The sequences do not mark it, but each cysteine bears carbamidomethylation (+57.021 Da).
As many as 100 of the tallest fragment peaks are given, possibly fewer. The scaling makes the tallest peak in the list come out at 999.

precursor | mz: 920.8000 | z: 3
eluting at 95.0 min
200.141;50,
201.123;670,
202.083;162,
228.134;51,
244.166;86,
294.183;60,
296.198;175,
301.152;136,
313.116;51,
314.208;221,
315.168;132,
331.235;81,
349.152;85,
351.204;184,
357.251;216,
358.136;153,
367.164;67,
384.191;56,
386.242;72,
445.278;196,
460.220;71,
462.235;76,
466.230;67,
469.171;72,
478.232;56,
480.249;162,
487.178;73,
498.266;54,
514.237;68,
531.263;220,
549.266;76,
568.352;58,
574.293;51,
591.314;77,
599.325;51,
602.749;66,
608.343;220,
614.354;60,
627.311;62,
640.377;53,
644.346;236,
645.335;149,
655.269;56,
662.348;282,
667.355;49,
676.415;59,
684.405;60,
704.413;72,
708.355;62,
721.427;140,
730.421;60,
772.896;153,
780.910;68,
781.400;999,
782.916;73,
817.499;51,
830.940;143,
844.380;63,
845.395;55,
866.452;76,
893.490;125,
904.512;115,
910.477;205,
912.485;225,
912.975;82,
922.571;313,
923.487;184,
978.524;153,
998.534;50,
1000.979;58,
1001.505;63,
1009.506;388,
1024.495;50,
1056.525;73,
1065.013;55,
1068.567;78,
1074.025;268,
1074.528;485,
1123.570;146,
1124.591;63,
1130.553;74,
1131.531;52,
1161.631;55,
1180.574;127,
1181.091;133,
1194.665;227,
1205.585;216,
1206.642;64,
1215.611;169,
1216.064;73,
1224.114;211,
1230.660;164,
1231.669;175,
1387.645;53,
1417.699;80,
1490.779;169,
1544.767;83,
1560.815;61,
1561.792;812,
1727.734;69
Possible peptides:
  SLLSNVEGDNAVPMQHNNRPTQ[+0.9840]PLK | toss-up
  SLLSNVEGDNAVPMQHNN[+0.9840]RPTQPLK | long shot
  SLLSNVEGDNAVPMQHN[+0.9840]NRPTQPLK | long shot
  SLLSNVEGDNAVPMQ[+0.9840]HNNRPTQPLK | long shot
Too few site-determining ions to place the modification firmly.
Precursor neutral mass: 2759.378 Da
Ions assigned (first sequence): [(201.123, "b2+"), (296.198, "b3-H2O+"), (301.152, "int(SNV)"), (314.208, "b3+"), (315.168, "int(LSN)"), (357.251, "y3+"), (358.136, "int(GDNA)"), (614.354, "b6+"), (667.355, "y11++"), (684.405, "y6+"), (772.896, "y13-NH3++"), (781.400, "y13++"), (830.940, "y14++"), (866.452, "y15++"), (923.487, "y16++"), (1000.979, "y18-NH3++"), (1009.506, "y18++"), (1065.013, "y19-H2O++"), (1068.567, "y9+"), (1074.025, "y19++"), (1074.528, "y19++ 13C"), (1123.570, "y20++"), (1180.574, "y21++"), (1224.114, "y22++"), (1544.767, "y13-NH3+"), (1561.792, "y13+")]

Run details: The sample under study is from Homo sapiens. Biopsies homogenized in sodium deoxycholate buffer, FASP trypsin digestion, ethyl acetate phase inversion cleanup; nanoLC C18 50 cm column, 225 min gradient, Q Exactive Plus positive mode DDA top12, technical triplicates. The sample: material: colon mucosa biopsy (sigmoid); clinical group: healthy control; method: nanoLC C18, Q Exactive Plus, positive DDA, label-free. The peptides come from proteins digested with trypsin. Fragmentation mode: HCD.